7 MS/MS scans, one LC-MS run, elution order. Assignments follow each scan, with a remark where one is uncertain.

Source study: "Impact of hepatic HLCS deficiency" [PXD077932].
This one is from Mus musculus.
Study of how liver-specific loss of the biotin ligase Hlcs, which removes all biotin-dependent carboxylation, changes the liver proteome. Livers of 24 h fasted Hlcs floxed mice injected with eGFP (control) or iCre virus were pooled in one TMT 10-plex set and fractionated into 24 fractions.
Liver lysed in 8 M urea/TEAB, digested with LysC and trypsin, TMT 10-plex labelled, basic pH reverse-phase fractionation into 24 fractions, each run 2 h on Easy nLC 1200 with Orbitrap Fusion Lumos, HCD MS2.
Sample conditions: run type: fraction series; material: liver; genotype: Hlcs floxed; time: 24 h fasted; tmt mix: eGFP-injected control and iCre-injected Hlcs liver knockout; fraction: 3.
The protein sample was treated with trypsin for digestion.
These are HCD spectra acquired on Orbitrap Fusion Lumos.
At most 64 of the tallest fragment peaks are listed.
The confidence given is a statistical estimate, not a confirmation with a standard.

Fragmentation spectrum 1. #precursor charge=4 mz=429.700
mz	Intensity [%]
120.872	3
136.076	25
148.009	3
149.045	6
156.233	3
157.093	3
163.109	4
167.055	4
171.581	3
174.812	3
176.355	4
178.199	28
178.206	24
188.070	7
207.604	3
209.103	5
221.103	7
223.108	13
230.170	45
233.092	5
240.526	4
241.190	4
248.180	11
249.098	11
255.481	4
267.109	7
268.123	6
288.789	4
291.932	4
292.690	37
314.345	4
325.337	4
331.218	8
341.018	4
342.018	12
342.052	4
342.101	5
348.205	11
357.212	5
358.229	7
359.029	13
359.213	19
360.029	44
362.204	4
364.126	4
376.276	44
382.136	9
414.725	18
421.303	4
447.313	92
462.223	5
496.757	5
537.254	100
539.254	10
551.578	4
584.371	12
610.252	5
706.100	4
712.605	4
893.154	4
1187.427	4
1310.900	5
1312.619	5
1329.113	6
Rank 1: unidentified
Measured neutral mass: 1714.771 Da

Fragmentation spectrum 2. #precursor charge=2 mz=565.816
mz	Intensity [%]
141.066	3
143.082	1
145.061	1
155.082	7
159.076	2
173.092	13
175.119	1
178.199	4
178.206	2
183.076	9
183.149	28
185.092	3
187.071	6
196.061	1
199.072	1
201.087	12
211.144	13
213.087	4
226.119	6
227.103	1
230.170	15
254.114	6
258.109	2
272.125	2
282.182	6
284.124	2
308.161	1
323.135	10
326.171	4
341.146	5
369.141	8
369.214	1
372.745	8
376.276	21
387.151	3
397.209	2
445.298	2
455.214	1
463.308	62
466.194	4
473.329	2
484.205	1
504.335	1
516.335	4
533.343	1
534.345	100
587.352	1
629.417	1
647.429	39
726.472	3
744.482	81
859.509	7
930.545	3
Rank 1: [+42.0106]-LPSQEASK[+229.1629]
Match confidence: 25%
Other candidates: none in contention
Measured neutral mass: 1129.617 Da
Peak assignments: 534.345 (y(3)); 463.308 (y(2)); 376.276 (y(1)); 230.170 (intact tag); 516.335 (y(3)-H2O); 445.298 (y(2)-H2O)

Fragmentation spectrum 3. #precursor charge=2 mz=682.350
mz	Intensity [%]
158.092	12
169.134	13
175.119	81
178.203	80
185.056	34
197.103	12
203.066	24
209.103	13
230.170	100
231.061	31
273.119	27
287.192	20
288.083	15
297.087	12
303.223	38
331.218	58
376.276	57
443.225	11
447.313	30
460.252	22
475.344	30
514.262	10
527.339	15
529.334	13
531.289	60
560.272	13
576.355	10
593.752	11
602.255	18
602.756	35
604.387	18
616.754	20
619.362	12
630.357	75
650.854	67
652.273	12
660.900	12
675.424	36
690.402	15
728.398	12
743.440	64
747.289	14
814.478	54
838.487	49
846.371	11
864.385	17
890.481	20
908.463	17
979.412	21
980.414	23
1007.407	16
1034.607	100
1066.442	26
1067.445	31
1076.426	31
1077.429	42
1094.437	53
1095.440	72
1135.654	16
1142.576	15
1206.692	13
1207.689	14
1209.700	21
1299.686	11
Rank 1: not identified
Measured neutral mass: 1362.685 Da

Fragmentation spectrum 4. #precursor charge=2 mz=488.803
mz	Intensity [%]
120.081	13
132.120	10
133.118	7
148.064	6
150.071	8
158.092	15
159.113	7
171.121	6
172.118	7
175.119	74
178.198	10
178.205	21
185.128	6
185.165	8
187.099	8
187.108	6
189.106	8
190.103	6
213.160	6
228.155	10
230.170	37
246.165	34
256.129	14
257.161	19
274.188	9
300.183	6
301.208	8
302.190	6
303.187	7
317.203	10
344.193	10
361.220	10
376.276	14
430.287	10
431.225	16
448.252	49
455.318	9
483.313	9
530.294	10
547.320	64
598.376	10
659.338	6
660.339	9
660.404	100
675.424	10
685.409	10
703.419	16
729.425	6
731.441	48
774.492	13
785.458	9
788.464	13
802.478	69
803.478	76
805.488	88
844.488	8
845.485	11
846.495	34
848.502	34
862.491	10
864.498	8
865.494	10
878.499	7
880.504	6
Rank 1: none found
Measured neutral mass: 975.591 Da

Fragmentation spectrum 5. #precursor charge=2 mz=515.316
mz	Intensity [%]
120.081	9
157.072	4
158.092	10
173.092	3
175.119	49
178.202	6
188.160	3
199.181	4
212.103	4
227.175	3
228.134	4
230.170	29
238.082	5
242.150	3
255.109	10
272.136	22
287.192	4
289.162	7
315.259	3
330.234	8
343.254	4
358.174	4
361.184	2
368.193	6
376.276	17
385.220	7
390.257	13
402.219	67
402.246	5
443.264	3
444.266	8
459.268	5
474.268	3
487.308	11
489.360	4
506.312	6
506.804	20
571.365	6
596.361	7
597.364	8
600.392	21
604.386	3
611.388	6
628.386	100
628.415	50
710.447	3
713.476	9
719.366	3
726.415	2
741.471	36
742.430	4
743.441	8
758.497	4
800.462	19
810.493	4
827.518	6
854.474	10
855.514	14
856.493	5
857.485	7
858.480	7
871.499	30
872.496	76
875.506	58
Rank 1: [+229.1629]-GDLLLNR
Match confidence: 45%
Other candidates: none in contention
Measured neutral mass: 1028.617 Da
Peak assignments: 628.386 (b(4)); 402.219 (b(2)); 628.415 (y(5)); 175.119 (y(1)); 741.471 (b(5)); 230.170 (intact tag); 272.136 (y(2)-NH3); 600.392 (a(4)); 506.804 (precursor-NH3++); 855.514 (b(6)); 487.308 (a(3)); 158.092 (y(1)-NH3); 713.476 (a(5)); 743.441 (y(6)); 385.220 (y(3)-NH3); 289.162 (y(2)); 827.518 (a(6)); 506.312 (precursor-H2O++); 611.388 (y(5)-NH3); 402.246 (y(3)); 228.134 (internal-LN); 287.192 (b(1)); 199.181 (internal-LL-CO); 227.175 (internal-LL); 726.415 (y(6)-NH3)

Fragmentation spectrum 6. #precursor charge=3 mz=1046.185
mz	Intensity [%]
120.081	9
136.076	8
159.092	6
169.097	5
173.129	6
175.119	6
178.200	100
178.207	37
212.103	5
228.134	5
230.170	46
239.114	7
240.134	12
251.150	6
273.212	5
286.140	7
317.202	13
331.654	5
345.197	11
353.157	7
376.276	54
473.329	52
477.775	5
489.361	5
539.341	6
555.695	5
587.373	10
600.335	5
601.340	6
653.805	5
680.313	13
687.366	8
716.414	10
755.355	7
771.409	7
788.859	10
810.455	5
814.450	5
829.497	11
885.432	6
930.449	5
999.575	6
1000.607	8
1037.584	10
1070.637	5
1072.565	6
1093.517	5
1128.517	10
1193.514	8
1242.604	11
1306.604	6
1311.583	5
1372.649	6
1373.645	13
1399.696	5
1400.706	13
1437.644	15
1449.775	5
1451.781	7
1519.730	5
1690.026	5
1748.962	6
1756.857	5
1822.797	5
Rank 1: unassigned
Measured neutral mass: 3135.533 Da

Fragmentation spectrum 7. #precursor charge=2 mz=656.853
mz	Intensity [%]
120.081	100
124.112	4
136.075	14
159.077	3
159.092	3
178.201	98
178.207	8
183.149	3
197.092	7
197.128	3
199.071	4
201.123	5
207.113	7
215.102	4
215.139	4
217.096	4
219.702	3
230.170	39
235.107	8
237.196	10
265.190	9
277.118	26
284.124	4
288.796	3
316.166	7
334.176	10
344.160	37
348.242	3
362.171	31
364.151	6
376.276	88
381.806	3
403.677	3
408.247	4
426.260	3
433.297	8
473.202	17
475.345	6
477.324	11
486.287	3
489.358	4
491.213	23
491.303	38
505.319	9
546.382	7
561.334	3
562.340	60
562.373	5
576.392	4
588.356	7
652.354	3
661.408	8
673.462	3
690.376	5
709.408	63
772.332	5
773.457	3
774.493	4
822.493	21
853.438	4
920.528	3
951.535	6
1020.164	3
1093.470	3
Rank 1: no reliable match
Measured neutral mass: 1311.691 Da